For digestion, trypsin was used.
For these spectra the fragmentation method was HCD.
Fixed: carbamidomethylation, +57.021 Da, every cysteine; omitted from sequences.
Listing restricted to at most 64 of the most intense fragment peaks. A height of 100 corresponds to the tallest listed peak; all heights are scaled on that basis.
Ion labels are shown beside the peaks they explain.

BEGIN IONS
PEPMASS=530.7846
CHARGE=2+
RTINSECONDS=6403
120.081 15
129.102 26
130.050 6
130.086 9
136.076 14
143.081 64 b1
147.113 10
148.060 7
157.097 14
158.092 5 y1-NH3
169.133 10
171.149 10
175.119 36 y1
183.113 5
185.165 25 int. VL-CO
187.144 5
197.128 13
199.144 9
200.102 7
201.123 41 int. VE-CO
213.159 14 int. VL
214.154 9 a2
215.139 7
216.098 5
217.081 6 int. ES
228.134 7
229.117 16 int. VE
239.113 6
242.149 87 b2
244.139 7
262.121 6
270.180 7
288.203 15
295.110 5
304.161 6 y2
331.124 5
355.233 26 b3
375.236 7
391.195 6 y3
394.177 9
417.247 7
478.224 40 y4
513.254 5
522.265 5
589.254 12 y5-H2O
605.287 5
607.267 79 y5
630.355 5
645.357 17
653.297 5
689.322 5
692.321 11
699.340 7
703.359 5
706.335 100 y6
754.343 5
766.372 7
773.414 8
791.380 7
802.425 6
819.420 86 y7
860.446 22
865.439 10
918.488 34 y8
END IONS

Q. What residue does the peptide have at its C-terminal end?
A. Arginine, i.e. R.

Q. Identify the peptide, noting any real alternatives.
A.
1. [+43.0058]-VVLVESSER (confidence 99%)

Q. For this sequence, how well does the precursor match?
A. The error is -1.3 ppm relative to the theoretical m/z of 530.7853.

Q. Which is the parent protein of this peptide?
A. Protoporphyrinogen oxidase (PPOX, P50336), residues 30 to 38.

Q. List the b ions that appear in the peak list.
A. b1, b2 and b3.

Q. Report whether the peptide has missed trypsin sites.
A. No site was missed.